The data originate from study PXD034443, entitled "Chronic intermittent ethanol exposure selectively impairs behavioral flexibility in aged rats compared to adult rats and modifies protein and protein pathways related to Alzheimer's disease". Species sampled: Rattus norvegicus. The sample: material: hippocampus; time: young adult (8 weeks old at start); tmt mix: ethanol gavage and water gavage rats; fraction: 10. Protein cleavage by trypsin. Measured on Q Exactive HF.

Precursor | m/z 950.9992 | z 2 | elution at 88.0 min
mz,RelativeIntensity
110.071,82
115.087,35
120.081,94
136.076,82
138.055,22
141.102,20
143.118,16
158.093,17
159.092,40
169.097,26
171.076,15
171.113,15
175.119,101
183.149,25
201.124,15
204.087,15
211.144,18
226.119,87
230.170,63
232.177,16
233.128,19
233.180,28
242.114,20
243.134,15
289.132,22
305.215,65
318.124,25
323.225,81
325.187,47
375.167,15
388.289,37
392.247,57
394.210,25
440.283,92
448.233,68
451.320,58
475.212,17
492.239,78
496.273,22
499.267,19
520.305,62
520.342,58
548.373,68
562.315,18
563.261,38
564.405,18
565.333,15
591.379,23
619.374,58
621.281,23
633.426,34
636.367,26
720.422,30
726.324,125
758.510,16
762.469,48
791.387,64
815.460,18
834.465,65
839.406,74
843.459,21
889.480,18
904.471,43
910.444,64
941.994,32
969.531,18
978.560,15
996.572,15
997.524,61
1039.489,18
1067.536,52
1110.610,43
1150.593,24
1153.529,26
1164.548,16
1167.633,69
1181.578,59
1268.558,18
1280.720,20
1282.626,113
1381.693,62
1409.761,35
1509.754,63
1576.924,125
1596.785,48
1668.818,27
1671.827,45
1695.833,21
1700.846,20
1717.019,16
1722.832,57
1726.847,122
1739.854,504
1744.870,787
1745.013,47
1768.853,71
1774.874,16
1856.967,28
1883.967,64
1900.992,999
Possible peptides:
1. (tmtpro)-SQVTNYLGIEWMR, 0.99
Mods: a TMTpro tag on the N-terminus
Chemical formula: C79[13C]7H134N20[15N]2O24S
Theoretical neutral mass: 1899.9838 Da
Error: +0.0 ppm
Share of listed intensity explained: 39%
Cleavages seen: 11 of 12
Order not fixed by the main ion series: W11-M12
Fragment matches:
m/z 175.119: y1
m/z 492.239: y3
m/z 621.281: y4
m/z 791.387: y6
m/z 904.471: y7
m/z 1067.536: y8
m/z 1181.578: y9
m/z 1282.626: y10
m/z 1381.693: y11
m/z 1509.754: y12
m/z 392.247: b1
m/z 520.305: b2
m/z 619.374: b3
m/z 720.422: b4
m/z 834.465: b5
m/z 997.524: b6
m/z 1110.610: b7
m/z 1167.633: b8
m/z 1280.720: b9
m/z 1409.761: b10
m/z 158.093: y1-NH3
m/z 289.132: y2-NH3
m/z 475.212: y3-NH3
m/z 1164.548: y9-NH3
m/z 591.379: a3
m/z 969.531: a6
m/z 941.994: parent-H2O++
m/z 1900.992: parent
m/z 136.076: immonium Y
m/z 159.092: immonium W
m/z 305.215: intact tag